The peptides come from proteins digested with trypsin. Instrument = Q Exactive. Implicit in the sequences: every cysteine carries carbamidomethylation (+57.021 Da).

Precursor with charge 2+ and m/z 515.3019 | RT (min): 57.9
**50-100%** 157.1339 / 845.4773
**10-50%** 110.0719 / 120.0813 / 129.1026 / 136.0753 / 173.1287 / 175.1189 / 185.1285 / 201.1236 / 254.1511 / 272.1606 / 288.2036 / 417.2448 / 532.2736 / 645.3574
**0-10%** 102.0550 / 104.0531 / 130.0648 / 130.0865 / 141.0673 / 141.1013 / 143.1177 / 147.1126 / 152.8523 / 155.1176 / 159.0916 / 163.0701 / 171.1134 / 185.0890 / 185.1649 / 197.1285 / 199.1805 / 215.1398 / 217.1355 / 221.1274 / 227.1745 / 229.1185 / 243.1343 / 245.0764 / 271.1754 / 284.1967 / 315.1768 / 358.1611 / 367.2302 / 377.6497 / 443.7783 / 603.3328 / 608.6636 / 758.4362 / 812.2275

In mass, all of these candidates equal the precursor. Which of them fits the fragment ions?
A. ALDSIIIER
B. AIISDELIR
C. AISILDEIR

Answer: C (AISILDEIR). b and y ion matches: 4 for A, 5 for B and 9 for C.

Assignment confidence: high
Ion assignments: 157.1339: a(2) | 845.4773: y(7) | 645.3574: y(5) | 173.1287: int(IS-CO) | 175.1189: y(1) | 288.2036: y(2) | 185.1285: b(2) | 417.2448: y(3) | 254.1511: b(3)-H2O | 201.1236: int(IS) | 272.1606: b(3) | 532.2736: y(4) | 358.1611: int(LDE) | 199.1805: int(IL-CO) | 758.4362: y(6) | 271.1754: y(2)-NH3 | 367.2302: b(4)-H2O | 229.1185: int(LD) | 102.0550: imm(E) | 243.1343: int(EI) | 245.0764: int(DE) | 215.1398: int(EI-CO) | 227.1745: int(IL)